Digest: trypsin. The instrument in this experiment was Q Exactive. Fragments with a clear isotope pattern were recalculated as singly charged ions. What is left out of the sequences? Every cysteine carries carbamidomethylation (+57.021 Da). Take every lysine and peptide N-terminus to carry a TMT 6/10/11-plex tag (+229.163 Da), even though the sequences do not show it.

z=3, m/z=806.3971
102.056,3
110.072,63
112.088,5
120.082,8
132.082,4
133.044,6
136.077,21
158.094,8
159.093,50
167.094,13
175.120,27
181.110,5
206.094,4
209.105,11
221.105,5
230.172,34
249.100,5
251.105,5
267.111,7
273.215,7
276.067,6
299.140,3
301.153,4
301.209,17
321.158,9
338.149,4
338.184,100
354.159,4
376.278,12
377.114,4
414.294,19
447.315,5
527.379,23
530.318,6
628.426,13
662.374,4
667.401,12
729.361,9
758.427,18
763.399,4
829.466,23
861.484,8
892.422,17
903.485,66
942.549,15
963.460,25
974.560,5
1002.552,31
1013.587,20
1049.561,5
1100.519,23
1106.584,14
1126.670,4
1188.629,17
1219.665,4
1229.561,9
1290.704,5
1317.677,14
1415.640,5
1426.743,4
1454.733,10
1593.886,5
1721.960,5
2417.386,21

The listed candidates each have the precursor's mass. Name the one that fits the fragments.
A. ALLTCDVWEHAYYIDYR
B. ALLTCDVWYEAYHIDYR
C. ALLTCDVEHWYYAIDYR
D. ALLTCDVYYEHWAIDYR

Result: A, ALLTCDVWEHAYYIDYR. The b and y ion matches total 18 for A, 11 for B, 11 for C and 9 for D.

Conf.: 99%
Fragment matches: Imm-E 102.056, Imm-H 110.072, Imm-R-NH3 112.088, Imm-C(cam) 133.044, Imm-Y 136.077, y1-NH3 158.094, Imm-W 159.093, y1 175.120, HA-CO internal 181.110, HA internal 209.105, cleaved tag 230.172, EH-H2O internal 249.100, EH internal 267.111, a1 273.215, CD internal 276.067, b1 301.209, y2-NH3 321.158, EHA internal 338.149, y2 338.184, TCD internal 377.114, b2 414.294, b3 527.379, b4 628.426, y5 729.361, b11^2 763.399, y6 892.422, b6 903.485, y7 963.460, a7 974.560, b7 1002.552, y8 1100.519, b8 1188.629, y9 1229.561, b9 1317.677, y10 1415.640, a10 1426.743, b10 1454.733